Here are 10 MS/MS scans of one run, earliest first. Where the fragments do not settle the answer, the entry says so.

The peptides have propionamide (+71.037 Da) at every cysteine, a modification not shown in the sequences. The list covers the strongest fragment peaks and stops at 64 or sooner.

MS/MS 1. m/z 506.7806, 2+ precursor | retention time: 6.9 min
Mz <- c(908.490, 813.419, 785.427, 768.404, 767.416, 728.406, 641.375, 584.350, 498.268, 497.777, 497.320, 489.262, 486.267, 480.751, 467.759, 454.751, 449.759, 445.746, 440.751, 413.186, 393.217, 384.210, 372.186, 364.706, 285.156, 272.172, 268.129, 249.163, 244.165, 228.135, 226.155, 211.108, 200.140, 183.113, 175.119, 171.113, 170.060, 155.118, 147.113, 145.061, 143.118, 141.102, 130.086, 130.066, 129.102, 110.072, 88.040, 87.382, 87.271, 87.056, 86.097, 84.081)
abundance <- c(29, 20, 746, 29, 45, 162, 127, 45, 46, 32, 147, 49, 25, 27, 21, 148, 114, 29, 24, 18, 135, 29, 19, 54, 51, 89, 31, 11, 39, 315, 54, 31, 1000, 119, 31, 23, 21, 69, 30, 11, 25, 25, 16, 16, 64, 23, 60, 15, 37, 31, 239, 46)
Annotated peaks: y1 = 175.119, y7 = 728.406, y7++ = 364.706, y8 = 785.427, y8++ = 393.217, b2 = 228.135, b3 = 285.156, y8-NH3 = 768.404, y8-H2O++ = 384.210, b2-NH3 = 211.108, b3-NH3 = 268.129, a2 = 200.140, parent-H2O++ = 497.777, parent-NH3++ = 498.268, internal-GL-CO = 143.118, internal-GL = 171.113, imm(L/I) = 86.097, imm(N) = 87.056
Leading candidate: LNGQSPGLAR
P(correct): 80%
Next best: LNGSQPGLAR, probability 10%
The peaks leave doubt about the order of one residue pair.
Precursor neutral mass: 1011.547 Da

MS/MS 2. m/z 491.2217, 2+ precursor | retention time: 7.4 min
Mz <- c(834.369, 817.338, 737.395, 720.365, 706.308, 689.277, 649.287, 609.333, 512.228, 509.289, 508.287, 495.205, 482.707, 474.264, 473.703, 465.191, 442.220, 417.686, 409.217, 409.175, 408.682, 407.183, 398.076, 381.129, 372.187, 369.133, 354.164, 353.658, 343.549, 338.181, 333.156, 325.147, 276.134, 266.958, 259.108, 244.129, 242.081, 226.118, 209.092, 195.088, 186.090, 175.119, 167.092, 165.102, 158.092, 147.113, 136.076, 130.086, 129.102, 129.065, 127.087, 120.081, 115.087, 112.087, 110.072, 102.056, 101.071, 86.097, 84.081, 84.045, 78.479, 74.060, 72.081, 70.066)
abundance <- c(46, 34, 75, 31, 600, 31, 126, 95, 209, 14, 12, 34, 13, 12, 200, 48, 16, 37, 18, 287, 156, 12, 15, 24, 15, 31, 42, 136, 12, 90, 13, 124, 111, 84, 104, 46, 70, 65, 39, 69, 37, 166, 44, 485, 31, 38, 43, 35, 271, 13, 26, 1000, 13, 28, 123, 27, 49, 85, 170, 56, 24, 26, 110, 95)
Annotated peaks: y1 = 175.119, y2 = 338.181, y3 = 512.228, y4 = 649.287, y4++ = 325.147, y5 = 706.308, y5++ = 353.658, y6 = 834.369, y6++ = 417.686, b2 = 276.134, b3 = 333.156, y1-NH3 = 158.092, y3-NH3 = 495.205, y5-NH3 = 689.277, y6-NH3 = 817.338, y6-NH3++ = 409.175, b2-NH3 = 259.108, parent-NH3++ = 482.707, internal-GH-CO = 167.092, internal-GH = 195.088, internal-GHC = 369.133, imm(Q-NH3) = 84.045, imm(Q) = 101.071, imm(H) = 110.072, imm(R-NH3) = 112.087, imm(F) = 120.081, imm(Y) = 136.076
Leading candidate: FQGHCYR
P(correct): 99%
Chemical formula: C43H60N14O11S | Share of listed intensity explained: 59% | Precursor neutral mass: 980.429 Da

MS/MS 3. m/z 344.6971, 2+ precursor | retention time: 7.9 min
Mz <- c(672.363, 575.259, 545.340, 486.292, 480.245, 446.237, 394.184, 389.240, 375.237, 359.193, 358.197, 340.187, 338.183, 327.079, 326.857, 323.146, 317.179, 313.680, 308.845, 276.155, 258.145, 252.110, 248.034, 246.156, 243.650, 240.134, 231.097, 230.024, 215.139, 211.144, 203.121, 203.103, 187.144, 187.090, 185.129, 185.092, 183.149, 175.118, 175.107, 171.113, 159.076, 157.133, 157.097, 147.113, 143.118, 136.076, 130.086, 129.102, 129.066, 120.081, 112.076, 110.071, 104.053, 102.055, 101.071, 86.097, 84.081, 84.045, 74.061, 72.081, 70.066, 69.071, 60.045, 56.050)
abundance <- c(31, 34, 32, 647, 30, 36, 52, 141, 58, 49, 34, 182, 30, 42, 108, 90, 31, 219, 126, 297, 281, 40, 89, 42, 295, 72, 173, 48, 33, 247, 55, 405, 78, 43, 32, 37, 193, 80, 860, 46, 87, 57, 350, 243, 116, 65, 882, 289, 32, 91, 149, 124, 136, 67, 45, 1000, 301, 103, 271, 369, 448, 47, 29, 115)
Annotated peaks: y2 = 203.103, b2 = 185.129, b5 = 486.292, y2-H2O = 185.092, a2 = 157.133, imm(S) = 60.045, imm(P) = 70.066, imm(T) = 74.061, imm(L/I) = 86.097
Leading candidate: AITLSSP
P(correct): 15%
Next best: AITISSP, probability 15%; ALTLSSP, probability 15%; none of these, probability 55%
These differ only by I and L, which have the same mass.
Precursor neutral mass: 687.380 Da

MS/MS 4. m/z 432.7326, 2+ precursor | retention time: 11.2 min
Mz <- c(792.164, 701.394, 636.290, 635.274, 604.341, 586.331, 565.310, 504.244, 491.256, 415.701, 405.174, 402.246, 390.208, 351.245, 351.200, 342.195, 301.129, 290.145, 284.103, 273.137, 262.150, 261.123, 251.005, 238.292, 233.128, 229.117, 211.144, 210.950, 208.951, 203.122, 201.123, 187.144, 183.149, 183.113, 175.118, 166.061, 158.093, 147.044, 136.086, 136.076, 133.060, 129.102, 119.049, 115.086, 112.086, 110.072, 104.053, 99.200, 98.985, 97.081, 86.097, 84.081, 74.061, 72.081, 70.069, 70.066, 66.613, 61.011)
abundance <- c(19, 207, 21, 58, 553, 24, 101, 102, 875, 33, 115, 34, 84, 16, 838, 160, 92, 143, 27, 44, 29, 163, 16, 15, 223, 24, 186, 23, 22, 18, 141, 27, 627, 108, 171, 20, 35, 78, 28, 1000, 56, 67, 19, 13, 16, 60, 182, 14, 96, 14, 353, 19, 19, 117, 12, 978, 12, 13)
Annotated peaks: y1 = 175.118, y2 = 262.150, y3 = 390.208, y4 = 491.256, y5 = 604.341, y6 = 701.394, y6++ = 351.200, b2 = 261.123, y1-NH3 = 158.093, y5-H2O = 586.331, y6-H2O++ = 342.195, a2 = 233.128, internal-PI-CO = 183.149, internal-PI = 211.144, imm(P) = 70.066, imm(T) = 74.061, imm(L/I) = 86.097, imm(R-NH3) = 112.086, imm(Y) = 136.076
Leading candidate: YPITQSR
P(correct): 90%
Chemical formula: C38H61N11O12 | Share of listed intensity explained: 76% | Precursor neutral mass: 863.451 Da

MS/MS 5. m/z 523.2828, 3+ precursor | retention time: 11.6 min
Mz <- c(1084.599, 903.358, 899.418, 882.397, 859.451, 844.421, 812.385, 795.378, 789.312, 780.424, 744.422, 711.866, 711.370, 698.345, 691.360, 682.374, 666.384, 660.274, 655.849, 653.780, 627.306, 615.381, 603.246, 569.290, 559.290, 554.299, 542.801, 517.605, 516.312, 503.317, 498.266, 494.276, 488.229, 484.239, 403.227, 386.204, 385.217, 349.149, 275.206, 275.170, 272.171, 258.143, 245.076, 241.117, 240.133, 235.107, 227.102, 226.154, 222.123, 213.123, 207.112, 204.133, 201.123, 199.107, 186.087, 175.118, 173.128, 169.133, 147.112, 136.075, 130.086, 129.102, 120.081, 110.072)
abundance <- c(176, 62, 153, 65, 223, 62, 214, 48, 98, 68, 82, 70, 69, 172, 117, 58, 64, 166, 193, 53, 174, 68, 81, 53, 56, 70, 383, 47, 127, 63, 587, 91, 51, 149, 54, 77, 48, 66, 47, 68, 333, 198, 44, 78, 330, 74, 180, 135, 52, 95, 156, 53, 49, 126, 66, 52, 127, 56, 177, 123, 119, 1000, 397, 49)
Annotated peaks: y1 = 147.112, y2 = 275.170, y3 = 403.227, y4 = 516.312, y5 = 615.381, y6 = 744.422, y7 = 859.451, y8++ = 494.276, y9 = 1084.599, y9++ = 542.801, y11++ = 655.849, b2 = 258.143, b4 = 484.239, b12++ = 711.370, y1-H2O = 129.102, y1-NH3 = 130.086, y3-H2O = 385.217, y3-NH3 = 386.204, b2-H2O = 240.133, b2-NH3 = 241.117, parent-NH3+++ = 517.605, internal-PKDEV = 569.290, internal-PKDEVL = 682.374, b12++ 13C = 711.866
Leading candidate: KEPEPKDEVLQQK
P(correct): 99%
Chemical formula: C68H114N18O24 | Share of listed intensity explained: 46% | Organism: Homo sapiens | Precursor neutral mass: 1566.827 Da
Likely also present: MRAEDGENYDIKK, 3+, precursor 523.58. Ions: y2 = 275.206, b4 = 488.229, y4 = 503.317, b6 = 660.274, y5 = 666.384, y6 = 780.424, b7 = 789.312, b8 = 903.358

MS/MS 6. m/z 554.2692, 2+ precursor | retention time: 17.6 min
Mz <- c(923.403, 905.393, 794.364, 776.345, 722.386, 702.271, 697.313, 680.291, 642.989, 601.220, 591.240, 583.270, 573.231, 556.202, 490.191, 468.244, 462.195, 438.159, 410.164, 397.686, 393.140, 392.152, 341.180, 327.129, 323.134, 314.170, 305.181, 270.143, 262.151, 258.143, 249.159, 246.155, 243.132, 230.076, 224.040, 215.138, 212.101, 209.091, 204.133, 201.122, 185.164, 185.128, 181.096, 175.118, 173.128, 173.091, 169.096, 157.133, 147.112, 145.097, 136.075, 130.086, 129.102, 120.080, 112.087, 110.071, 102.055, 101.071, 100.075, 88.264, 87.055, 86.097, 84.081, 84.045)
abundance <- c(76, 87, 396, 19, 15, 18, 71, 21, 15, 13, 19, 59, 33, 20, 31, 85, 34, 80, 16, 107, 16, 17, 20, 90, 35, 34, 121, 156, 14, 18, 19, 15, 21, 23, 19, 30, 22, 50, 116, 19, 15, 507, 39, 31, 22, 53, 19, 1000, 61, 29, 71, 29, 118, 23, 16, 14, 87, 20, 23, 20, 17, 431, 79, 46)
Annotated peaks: y1 = 147.112, y2 = 204.133, y3 = 305.181, y4 = 468.244, y5 = 583.270, y6 = 697.313, y7 = 794.364, y7++ = 397.686, y8 = 923.403, b2 = 185.128, b3 = 314.170, y1-H2O = 129.102, y1-NH3 = 130.086, y6-NH3 = 680.291, y8-H2O = 905.393, a2 = 157.133, internal-PN = 212.101, internal-IE-CO = 215.138, internal-ND = 230.076, internal-IE = 243.132, internal-PND = 327.129, internal-NDY = 393.140, internal-PNDY = 490.191, internal-PNDYT = 591.240, imm(E-H2O) = 84.045, imm(K-NH3) = 84.081, imm(L/I) = 86.097, imm(N) = 87.055, imm(E) = 102.055, imm(Y) = 136.075
Leading candidate: AIEPNDYTGK
P(correct): 99%
Chemical formula: C48H74N12O18 | Share of listed intensity explained: 80% | Organism: Homo sapiens | Precursor neutral mass: 1106.524 Da

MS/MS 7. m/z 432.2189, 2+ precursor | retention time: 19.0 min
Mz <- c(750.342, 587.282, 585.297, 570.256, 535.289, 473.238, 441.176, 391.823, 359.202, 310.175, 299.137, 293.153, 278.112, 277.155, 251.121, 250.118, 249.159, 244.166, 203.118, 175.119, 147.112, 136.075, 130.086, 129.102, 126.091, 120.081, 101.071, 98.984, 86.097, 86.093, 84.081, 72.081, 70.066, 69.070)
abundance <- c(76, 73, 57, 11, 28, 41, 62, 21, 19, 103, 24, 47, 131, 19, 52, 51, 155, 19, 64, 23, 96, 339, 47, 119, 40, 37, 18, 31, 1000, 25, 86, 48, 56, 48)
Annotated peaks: y1 = 147.112, y2 = 244.166, y5 = 587.282, y6 = 750.342, b2 = 277.155, y1-H2O = 129.102, y1-NH3 = 130.086, y5-NH3 = 570.256, a2 = 249.159, internal-MPDP = 441.176, imm(P) = 70.066, imm(K-NH3) = 84.081, imm(L/I) = 86.097, imm(Y) = 136.075
Leading candidate: LYMPDPK
P(correct): 55%
Next best: none of these, probability 45%
Precursor neutral mass: 862.423 Da

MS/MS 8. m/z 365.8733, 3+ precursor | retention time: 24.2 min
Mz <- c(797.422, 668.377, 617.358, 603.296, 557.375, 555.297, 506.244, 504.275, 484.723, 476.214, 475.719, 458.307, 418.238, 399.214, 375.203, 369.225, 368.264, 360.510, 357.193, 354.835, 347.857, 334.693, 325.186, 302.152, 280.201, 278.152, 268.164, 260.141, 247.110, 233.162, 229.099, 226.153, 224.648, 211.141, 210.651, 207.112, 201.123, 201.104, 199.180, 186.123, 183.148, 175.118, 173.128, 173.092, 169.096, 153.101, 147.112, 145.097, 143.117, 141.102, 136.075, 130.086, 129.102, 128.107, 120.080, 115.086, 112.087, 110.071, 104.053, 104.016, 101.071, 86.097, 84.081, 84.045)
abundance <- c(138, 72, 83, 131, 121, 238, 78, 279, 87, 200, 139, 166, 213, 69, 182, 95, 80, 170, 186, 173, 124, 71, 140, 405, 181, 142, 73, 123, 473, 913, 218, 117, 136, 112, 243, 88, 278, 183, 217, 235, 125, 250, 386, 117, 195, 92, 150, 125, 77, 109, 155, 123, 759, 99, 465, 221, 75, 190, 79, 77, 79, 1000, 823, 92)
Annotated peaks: none made
Leading candidate: not identified
Precursor neutral mass: 1094.598 Da

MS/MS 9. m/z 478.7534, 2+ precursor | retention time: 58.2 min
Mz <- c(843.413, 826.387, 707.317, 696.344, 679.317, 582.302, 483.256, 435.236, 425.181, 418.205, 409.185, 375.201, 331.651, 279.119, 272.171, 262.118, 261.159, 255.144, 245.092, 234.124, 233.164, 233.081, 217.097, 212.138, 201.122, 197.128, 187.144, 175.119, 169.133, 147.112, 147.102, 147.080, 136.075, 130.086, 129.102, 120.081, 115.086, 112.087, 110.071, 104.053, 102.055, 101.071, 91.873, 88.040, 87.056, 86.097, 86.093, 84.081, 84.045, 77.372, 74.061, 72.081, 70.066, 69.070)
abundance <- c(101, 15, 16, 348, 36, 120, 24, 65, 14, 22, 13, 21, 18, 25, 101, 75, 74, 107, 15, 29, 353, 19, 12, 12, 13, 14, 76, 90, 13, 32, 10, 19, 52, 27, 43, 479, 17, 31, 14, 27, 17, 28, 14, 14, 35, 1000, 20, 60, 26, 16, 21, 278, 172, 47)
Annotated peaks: y1 = 175.119, y2 = 272.171, y3 = 435.236, y4 = 582.302, y5 = 696.344, y6 = 843.413, b2 = 261.159, b3 = 375.201, y2-NH3 = 255.144, y3-NH3 = 418.205, y5-NH3 = 679.317, y6-NH3 = 826.387, a2 = 233.164, internal-FN-CO = 234.124, internal-FN = 262.118, internal-FNF = 409.185, internal-NFY = 425.181, imm(P) = 70.066, imm(L/I) = 86.097, imm(N) = 87.056, imm(R-NH3) = 112.087, imm(F) = 120.081, imm(Y) = 136.075
Leading candidate: IFNFYPR
P(correct): 99%
Chemical formula: C48H65N11O10 | Share of listed intensity explained: 77% | Organism: Homo sapiens | Precursor neutral mass: 955.492 Da

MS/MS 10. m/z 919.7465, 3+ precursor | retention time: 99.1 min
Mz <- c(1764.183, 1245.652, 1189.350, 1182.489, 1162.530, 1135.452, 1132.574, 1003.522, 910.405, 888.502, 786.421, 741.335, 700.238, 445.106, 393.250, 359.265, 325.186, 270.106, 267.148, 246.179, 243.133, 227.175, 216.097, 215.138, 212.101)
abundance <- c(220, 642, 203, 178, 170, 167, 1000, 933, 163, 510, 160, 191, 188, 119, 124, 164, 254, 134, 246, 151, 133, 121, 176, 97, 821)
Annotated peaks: none made
Leading candidate: unidentified
Precursor neutral mass: 2756.218 Da

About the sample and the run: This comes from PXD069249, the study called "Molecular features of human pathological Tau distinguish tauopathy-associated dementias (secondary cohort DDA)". The sample derives from Homo sapiens. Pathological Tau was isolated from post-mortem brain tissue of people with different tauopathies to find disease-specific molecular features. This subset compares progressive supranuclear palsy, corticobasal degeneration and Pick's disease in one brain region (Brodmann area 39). Conditions of this sample: material: brain tissue, Brodmann area 39; extract: sarkosyl-insoluble fraction; clinical group: Pick's disease. The protein sample was treated with trypsin for digestion. Spectra from Q Exactive HF, fragmentation method HCD.